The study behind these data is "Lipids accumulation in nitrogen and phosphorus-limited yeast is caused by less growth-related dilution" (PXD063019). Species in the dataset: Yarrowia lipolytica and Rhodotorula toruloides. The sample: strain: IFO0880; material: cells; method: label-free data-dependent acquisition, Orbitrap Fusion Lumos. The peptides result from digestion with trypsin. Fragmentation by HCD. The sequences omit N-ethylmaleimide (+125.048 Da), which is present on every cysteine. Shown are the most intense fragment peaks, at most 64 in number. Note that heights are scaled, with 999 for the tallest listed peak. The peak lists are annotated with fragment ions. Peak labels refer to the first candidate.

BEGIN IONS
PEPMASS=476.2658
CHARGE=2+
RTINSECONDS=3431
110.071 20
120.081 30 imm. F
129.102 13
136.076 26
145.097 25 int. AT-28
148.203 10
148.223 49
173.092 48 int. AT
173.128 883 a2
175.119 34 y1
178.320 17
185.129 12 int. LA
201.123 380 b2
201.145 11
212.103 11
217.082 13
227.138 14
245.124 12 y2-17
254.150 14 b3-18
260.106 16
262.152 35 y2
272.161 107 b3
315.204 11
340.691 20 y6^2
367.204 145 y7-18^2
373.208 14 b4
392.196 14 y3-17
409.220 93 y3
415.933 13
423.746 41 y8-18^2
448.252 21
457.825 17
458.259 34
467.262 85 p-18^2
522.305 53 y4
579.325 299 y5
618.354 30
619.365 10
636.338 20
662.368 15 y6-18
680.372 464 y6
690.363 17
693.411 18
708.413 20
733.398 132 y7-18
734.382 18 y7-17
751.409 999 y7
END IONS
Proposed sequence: SLATGLFSR (near certain)
Modified residues: none; Mass error: -1.6 ppm; Bond coverage: 7 of 8; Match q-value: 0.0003; Precursor neutral mass: 950.517 Da; Order taken from the database: S1-L2